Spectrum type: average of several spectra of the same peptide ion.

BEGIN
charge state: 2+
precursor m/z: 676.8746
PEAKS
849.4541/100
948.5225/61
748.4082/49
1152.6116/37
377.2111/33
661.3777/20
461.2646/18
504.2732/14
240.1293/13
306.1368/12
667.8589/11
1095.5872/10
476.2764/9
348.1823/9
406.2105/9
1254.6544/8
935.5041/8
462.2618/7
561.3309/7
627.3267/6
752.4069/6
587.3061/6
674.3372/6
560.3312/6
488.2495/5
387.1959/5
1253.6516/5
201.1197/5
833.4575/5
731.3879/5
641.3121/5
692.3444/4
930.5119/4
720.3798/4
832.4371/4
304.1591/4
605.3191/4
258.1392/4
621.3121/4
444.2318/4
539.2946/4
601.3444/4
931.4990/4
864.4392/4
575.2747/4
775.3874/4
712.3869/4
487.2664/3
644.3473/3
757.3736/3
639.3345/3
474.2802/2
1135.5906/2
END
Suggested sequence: VTGFVTSTVLNSK, 99%
Modifications: none | Theoretical neutral mass: 1351.7347 Da | Explained intensity: 78%
Annotated peaks:
y3	348.1823
y4	461.2646
y5	560.3312
y6	661.3777
y7	748.4082
y8	849.4541
y9	948.5225
y10	1095.5872
y11	1152.6116
y12	1253.6516
y12^2	627.3267
b2	201.1197
b3	258.1392
b5	504.2732
b6	605.3191
b7	692.3444
y6-NH3	644.3473
y7-NH3	731.3879
y9-H2O	930.5119
y9-NH3	931.4990
y10-H2O^2	539.2946
y11-NH3	1135.5906
b3-H2O	240.1293
b4-H2O	387.1959
b6-H2O	587.3061
b7-H2O	674.3372
b8-H2O	775.3874
a5	476.2764
precursor-H2O^2	667.8589
internal-GFV	304.1591
internal-TGF	306.1368
y4 iso1	462.2618

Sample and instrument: The material is from Zea mays. For these spectra the fragmentation method was CID.